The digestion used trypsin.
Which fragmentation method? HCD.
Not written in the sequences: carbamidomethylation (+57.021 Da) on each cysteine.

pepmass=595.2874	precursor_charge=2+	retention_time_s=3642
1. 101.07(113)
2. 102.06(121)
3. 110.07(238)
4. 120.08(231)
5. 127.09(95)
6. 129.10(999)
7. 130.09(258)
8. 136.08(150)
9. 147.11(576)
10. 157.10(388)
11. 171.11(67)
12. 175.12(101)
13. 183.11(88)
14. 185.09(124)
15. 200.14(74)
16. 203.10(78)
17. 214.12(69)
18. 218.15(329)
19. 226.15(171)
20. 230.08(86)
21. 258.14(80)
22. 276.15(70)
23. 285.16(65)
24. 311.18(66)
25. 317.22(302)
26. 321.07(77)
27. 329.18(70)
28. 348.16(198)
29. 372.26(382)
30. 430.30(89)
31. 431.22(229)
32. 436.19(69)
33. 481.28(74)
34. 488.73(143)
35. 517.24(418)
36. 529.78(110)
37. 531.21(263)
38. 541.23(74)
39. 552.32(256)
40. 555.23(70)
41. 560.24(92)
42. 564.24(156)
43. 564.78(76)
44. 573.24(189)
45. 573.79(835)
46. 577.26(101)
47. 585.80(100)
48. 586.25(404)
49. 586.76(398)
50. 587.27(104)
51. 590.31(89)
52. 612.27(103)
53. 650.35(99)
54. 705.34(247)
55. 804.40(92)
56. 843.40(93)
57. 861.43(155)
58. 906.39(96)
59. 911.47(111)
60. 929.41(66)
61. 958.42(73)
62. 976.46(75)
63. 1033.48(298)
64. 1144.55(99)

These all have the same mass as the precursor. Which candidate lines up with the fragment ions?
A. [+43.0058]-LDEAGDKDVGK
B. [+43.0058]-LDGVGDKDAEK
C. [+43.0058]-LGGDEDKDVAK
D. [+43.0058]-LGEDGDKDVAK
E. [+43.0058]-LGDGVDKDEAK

Answer E: [+43.0058]-LGDGVDKDEAK.

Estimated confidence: high
Peak annotations: a1+ = 129.10; y1+ = 147.11; y10++ = 517.24; b1+ = 157.10; y2+ = 218.15; y10+ = 1033.48; y1-NH3+ = 130.09; y6+ = 705.34; y8++ = 431.22; y8+ = 861.43; y9++ = 488.73; E immonium = 102.06; y7+ = 804.40; y5+ = 590.31; int GDG = 230.08; y9+ = 976.46; y2-H2O+ = 200.14; y3-H2O+ = 329.18; b2+ = 214.12